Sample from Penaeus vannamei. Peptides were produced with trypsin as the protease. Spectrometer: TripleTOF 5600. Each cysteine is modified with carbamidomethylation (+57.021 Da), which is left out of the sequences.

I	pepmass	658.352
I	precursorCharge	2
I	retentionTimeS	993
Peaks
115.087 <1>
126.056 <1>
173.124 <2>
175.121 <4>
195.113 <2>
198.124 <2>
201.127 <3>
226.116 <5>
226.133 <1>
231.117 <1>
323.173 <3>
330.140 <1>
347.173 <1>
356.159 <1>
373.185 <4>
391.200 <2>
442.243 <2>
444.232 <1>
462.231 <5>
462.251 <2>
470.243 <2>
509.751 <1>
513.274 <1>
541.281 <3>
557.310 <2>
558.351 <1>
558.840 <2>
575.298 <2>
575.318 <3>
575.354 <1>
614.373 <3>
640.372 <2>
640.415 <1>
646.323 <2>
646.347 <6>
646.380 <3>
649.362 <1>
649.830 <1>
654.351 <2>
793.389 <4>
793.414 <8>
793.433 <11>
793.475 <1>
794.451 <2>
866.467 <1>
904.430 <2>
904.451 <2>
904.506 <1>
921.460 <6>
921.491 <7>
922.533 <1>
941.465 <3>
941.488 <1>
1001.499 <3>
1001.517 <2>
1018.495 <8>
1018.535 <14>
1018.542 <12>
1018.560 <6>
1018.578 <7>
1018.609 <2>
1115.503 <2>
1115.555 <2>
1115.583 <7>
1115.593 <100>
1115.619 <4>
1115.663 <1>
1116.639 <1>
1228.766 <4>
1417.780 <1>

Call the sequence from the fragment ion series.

The precursor ion (m/z 658.352, charge 2+) has a neutral mass of 1314.689 Da.

Beginning at water plus a proton (19.018), read the y ions from the C-terminus:
y1 175.121: +156.103 = R
y3 391.200: +216.079 = a gap that may be D + T, or E + S (this step gives no order)
y4 462.231: +71.031 = A
y5 575.318: +113.087 = L/I
y6 646.347: +71.029 = A
y7 793.414: +147.067 = F
y8 921.491: +128.077 = Q
y9 1018.535: +97.044 = P
y10 1115.583: +97.048 = P
Delta (MH+ - last y): 200.11 = a gap that may be L/I + S, or T + V (this step gives no order)

The steps fix <gap 200.11>PPQFALA<gap 216.079>R, where a mass stands for residues that they leave open. I and L are not distinguished.

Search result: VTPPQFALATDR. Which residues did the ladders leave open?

The gap of 200.11 is VT, calculated 200.116.
The gap of 216.079 is TD, calculated 216.075.
Peptide mass: 1314.693 Da (calculated).

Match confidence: 0.99
Marked peaks: 175.12 = y1 | 201.13 = b2 | 323.17 = int(PPQ) | 347.17 = int(QFA) | 373.19 = y3-H2O | 391.20 = y3 | 462.23 = y4 | 470.24 = int(PPQF) | 541.28 = int(PPQFA) | 557.31 = y5-H2O | 575.32 = y5 | 646.35 = y6 | 649.83 = p-NH3^2+ | 793.41 = y7 | 904.45 = y8-NH3 | 921.49 = y8 | 1001.50 = y9-NH3 | 1018.54 = y9 | 1115.58 = y10